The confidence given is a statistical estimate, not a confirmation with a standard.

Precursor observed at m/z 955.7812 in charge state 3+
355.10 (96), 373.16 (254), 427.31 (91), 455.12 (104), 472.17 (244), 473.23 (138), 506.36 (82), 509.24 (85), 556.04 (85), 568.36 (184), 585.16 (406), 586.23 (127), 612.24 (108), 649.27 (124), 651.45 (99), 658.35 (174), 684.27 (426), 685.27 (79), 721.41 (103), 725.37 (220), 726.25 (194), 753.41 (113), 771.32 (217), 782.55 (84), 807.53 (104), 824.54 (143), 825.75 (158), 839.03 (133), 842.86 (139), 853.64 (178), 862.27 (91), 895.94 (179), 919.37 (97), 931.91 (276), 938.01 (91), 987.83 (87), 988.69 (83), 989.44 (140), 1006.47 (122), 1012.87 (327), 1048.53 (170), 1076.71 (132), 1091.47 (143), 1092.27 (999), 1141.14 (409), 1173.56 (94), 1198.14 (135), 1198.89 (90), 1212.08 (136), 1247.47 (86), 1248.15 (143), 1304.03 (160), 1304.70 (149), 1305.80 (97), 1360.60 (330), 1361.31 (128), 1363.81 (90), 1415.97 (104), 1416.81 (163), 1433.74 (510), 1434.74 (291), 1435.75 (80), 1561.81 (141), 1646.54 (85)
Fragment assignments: b14 (1433.74) | b6 (684.27) | y22++ (1141.14) | b5 (585.16) | b26++ (1360.60) | y19++ (1012.87) | b14 isotope (1434.74) | y3 or b3 (373.16) | b4 (472.17) | b7 (771.32) | y8 (853.64) | b25++ (1304.03) | y21++ (1091.47) | b5 isotope (586.23) | b7-H2O (753.41) | b4-NH3 (455.12) | b3-H2O or y3-H2O (355.10) | b11-NH3 (1173.56) | y8++ or y4-NH3 (427.31) | b24++ or y24++ (1247.47) | y7 (782.55) | b6 isotope (685.27)
ID: NEEVLVSAYANDGAPDHETASNHAILQ
Probability correct: 99%
Mods: none; Chemical formula: C121H185N35O46; Precursor error: +0.2 ppm; Explained intensity: 43%; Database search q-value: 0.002; Observed mass: 2864.322 Da; Order taken from the database: N1-V4, Y9-A14, P15-T19, S21-I25

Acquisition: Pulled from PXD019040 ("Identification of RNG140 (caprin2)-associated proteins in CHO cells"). The biological source of the sample is Rattus norvegicus. Sample details: strain: CHO; material: cells; genotype: stable expression of RNG140-GFP; treatment: anti-GFP immunoprecipitation; extract: immunoprecipitate, in-gel trypsin digest. Cleaved with trypsin. The instrument was LTQ Orbitrap Elite. Fragment tolerance: 0.5 m/z.